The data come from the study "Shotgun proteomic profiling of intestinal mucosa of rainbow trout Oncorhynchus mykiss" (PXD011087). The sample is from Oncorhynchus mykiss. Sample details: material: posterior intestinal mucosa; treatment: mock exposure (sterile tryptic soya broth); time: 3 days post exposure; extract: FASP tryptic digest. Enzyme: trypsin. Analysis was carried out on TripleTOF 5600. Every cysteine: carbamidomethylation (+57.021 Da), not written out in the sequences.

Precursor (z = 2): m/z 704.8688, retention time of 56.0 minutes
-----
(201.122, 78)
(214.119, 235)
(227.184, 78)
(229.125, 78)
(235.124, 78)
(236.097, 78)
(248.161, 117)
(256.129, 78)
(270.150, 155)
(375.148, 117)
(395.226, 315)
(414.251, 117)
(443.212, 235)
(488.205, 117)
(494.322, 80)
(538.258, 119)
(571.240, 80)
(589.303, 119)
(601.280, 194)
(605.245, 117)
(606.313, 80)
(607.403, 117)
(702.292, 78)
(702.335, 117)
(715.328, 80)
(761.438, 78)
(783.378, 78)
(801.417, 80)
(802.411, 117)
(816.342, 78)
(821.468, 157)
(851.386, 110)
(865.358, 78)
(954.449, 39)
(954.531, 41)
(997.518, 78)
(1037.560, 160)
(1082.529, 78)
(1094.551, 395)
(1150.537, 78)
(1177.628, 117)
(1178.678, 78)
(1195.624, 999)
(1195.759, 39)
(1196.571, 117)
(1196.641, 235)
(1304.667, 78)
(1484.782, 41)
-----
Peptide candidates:
1) NVTGTDVDIVFTK - 99%
PTMs: none
Chemical formula: C62H101N15O22
Calculated mass: 1407.7246 Da
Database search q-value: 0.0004
Taxon: Oncorhynchus mykiss
Ions assigned: int. VT = 201.122, b2 = 214.119, y2 = 248.161, int. TGTD = 375.148, y3 = 395.226, int. DVDI = 443.212, b6-NH3 = 571.240, y11-H2O^2 = 589.303, y7 = 821.468, y9 = 1037.560, y10 = 1094.551, y11-H2O = 1177.628, y11 = 1195.624